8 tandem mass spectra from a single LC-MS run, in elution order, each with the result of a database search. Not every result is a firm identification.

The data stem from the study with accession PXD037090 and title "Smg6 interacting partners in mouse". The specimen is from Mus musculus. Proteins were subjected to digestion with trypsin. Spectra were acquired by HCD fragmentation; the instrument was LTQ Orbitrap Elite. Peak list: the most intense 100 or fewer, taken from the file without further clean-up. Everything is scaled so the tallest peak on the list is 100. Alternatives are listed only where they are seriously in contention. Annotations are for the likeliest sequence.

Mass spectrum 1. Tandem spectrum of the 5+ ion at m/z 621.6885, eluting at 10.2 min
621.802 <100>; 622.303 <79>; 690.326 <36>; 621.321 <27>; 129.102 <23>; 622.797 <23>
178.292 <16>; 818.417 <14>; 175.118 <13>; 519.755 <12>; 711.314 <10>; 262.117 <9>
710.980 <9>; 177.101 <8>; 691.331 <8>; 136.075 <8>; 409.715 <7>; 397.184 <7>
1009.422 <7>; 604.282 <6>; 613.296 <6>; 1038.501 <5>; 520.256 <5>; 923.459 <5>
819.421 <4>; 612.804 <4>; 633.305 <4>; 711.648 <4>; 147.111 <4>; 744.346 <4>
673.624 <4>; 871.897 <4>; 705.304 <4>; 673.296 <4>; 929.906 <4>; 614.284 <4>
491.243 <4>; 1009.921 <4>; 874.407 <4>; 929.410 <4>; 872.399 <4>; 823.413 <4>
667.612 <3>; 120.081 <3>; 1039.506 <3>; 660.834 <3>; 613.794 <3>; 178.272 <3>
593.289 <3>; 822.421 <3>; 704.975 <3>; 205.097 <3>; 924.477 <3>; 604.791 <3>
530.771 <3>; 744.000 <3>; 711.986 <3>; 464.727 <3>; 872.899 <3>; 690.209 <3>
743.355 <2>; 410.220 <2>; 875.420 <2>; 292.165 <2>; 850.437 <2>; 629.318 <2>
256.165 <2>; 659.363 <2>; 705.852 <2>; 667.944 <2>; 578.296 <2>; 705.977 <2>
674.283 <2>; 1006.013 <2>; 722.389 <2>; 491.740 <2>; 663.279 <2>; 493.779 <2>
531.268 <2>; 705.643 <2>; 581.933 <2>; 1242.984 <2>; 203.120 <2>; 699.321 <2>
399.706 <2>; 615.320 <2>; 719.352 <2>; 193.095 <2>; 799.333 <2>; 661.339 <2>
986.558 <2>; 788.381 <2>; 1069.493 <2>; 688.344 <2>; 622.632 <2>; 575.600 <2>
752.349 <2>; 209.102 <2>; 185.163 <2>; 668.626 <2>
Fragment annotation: none made
Ranking: unassigned

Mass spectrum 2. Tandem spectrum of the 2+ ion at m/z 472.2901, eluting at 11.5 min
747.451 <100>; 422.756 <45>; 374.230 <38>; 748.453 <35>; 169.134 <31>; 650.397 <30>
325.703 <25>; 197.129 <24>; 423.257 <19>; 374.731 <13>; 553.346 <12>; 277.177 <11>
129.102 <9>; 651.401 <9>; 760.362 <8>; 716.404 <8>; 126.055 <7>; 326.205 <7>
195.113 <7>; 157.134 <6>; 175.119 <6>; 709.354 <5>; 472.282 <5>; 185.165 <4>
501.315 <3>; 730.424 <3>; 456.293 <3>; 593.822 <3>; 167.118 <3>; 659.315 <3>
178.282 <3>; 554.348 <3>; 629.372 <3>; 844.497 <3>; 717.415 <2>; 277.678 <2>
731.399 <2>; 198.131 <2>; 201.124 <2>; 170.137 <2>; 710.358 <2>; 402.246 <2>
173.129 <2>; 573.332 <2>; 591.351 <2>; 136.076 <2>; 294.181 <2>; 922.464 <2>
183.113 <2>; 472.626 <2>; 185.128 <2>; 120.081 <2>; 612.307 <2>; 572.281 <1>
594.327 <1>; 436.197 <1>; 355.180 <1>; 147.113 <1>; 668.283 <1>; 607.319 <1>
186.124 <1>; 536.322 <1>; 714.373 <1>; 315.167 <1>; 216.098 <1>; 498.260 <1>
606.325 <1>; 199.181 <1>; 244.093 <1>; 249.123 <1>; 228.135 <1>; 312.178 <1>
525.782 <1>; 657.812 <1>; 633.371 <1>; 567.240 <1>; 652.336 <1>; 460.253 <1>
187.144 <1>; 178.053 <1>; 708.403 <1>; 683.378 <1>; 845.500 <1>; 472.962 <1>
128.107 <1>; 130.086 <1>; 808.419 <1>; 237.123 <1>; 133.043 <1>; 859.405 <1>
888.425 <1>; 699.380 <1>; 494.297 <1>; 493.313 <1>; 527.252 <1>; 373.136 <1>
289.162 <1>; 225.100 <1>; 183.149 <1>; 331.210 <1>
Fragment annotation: none made
Ranking: no reliable match

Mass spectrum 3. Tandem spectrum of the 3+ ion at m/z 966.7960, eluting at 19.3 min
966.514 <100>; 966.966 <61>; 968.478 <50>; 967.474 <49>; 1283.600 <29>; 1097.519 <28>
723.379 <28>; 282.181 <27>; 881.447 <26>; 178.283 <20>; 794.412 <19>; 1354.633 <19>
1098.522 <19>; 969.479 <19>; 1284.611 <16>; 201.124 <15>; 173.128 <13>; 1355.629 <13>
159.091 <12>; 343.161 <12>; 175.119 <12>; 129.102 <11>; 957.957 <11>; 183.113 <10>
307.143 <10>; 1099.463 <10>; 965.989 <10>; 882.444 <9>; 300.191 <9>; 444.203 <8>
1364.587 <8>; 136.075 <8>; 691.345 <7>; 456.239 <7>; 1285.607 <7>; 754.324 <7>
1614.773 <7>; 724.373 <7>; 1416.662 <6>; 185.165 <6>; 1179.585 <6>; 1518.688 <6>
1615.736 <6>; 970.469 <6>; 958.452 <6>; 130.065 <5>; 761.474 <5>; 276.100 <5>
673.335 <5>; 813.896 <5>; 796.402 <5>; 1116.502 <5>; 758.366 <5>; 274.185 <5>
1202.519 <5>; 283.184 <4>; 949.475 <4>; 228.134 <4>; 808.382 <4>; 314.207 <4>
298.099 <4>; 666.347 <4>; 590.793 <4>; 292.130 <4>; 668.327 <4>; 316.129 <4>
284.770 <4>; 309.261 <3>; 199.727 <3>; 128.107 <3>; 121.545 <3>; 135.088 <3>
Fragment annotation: none made
Ranking: no reliable match

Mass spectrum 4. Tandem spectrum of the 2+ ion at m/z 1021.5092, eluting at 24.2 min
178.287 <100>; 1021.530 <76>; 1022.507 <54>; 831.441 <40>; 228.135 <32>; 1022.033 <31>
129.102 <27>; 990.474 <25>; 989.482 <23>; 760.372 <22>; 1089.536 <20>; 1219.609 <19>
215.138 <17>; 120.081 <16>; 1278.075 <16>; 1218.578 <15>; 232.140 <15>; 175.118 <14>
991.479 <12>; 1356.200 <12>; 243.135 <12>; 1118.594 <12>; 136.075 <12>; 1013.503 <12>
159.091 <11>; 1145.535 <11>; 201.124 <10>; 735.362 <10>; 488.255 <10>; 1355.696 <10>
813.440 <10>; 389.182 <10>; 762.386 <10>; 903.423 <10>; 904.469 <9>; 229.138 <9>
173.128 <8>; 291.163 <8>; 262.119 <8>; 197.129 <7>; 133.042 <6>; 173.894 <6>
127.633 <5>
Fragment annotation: none made
Ranking: none found

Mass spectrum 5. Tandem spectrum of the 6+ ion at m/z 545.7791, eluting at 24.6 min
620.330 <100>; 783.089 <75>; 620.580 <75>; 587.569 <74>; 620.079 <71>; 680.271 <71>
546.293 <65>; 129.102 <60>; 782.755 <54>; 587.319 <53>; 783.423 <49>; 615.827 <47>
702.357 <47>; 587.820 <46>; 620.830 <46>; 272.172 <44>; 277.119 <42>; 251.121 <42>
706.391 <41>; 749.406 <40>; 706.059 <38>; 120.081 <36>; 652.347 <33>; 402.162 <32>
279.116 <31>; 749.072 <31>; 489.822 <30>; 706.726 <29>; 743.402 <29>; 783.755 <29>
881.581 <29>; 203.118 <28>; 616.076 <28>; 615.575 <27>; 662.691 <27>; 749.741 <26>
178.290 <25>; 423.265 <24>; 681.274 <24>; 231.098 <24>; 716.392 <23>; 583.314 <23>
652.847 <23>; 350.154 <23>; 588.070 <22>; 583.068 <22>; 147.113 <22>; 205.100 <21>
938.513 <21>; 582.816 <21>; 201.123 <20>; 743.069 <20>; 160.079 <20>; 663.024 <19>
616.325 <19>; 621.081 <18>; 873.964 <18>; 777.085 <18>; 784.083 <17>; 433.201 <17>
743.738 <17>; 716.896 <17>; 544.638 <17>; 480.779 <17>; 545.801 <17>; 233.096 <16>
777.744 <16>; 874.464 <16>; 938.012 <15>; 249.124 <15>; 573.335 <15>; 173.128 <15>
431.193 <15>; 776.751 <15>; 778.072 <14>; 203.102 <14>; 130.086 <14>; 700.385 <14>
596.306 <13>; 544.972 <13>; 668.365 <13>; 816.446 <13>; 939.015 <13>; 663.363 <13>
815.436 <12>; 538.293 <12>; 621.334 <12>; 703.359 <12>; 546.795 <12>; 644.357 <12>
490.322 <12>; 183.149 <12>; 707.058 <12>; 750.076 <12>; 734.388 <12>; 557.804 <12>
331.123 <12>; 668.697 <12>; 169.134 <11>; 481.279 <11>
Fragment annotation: none made
Ranking: unidentified

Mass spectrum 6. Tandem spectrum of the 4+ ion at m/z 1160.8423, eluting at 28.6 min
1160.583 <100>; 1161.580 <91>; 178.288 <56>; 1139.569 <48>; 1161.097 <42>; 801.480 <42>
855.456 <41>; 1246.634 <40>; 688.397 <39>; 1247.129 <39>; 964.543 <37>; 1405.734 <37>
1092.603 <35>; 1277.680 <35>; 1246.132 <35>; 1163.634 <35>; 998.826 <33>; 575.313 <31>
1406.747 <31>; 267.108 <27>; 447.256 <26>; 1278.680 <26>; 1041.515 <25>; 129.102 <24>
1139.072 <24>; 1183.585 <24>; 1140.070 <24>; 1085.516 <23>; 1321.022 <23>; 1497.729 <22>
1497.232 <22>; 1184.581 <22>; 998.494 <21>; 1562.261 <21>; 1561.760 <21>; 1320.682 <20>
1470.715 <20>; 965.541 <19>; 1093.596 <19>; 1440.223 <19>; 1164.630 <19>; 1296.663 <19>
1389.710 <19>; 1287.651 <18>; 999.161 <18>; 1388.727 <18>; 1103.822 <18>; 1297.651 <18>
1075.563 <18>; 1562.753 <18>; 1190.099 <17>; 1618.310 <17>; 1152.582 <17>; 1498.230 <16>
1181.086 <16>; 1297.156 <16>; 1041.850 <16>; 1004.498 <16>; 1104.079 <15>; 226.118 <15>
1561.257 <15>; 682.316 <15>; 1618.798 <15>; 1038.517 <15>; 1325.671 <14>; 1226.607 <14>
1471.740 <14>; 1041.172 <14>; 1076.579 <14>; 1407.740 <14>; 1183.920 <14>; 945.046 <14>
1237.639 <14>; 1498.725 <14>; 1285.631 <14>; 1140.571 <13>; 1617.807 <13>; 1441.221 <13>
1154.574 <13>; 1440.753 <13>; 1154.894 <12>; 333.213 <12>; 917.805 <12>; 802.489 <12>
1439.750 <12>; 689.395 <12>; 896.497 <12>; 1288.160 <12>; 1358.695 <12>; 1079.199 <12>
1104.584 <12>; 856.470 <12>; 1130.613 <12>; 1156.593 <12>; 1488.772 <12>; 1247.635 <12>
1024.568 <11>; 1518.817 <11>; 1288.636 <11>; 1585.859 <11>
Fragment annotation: none made
Ranking: unidentified

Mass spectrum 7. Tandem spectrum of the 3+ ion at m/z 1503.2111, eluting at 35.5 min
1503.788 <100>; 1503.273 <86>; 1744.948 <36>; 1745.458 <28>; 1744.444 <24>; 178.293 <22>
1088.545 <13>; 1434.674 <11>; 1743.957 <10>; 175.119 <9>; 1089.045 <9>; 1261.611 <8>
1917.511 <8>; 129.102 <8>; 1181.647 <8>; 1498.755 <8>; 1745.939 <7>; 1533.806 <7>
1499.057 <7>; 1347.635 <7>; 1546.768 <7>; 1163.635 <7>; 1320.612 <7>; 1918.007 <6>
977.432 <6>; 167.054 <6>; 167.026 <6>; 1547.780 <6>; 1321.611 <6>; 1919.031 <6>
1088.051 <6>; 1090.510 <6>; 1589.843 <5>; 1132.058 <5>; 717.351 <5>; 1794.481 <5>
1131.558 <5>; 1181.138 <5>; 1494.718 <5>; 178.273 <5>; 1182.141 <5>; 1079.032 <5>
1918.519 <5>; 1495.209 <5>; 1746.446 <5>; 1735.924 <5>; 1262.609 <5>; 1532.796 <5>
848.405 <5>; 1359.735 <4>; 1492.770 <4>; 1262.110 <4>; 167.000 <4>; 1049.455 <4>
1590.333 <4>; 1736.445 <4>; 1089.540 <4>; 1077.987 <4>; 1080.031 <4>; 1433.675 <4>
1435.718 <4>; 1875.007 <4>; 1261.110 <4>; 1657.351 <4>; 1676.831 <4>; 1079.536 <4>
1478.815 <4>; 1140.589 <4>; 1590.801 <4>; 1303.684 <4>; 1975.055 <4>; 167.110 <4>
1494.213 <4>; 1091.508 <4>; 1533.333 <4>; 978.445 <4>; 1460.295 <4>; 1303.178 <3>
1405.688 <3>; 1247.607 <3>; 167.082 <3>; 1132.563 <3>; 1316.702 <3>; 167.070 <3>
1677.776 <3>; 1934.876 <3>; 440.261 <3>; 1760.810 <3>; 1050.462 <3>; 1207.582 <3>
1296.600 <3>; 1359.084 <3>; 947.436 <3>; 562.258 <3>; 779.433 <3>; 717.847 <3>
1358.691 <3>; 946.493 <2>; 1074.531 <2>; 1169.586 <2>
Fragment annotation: none made
Ranking: not identified

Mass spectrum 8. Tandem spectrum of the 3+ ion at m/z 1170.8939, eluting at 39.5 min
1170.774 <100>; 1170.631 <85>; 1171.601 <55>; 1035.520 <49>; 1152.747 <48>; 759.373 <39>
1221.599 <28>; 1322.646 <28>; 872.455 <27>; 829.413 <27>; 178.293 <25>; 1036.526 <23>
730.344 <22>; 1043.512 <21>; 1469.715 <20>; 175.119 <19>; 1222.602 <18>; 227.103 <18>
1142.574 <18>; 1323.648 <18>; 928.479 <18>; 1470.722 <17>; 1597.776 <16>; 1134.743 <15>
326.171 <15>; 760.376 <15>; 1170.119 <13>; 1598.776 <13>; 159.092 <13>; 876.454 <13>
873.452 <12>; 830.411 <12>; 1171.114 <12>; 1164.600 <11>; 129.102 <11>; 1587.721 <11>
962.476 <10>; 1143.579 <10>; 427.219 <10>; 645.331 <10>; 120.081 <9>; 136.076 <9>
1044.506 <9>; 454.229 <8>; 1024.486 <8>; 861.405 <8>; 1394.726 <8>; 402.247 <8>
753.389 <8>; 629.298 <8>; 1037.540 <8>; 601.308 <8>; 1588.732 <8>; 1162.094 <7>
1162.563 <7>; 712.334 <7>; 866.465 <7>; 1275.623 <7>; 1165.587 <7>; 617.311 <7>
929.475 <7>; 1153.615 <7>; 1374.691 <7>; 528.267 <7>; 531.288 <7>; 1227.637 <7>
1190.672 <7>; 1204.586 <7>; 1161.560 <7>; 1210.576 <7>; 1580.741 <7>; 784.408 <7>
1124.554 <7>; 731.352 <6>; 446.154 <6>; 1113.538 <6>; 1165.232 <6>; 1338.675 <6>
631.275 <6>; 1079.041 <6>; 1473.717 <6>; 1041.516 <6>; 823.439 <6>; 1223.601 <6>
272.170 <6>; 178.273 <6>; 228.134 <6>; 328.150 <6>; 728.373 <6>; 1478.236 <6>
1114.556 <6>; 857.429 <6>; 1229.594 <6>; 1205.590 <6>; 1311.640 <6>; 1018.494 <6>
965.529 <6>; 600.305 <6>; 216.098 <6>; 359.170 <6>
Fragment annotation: none made
Ranking: unassigned